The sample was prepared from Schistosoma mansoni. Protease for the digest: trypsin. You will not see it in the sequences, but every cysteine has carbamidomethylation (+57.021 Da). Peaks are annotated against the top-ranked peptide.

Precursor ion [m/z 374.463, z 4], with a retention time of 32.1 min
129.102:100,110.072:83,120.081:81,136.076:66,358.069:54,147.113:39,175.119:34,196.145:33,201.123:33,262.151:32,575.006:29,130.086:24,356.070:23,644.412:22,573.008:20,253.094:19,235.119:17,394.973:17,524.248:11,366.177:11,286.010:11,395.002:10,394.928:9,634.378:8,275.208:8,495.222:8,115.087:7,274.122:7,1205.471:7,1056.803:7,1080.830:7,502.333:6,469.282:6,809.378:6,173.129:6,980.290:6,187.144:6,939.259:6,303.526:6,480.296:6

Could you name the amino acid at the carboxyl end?
Lysine (K).

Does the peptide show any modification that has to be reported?
No.

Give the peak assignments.
imm. H 110.072
y1-H2O 129.102
y1-NH3 130.086
y1 147.113
b2 253.094
y2 275.208
b3 366.177
b4 495.222
y4 502.333
y6 644.412

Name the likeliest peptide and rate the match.
  HDLEKDIAANIKK (almost certain)

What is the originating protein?
Dynein light chain (DLC, Q94758), residues 32 to 44.

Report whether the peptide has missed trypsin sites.
Missed cleavages: 2; C-terminal to K5 and K12.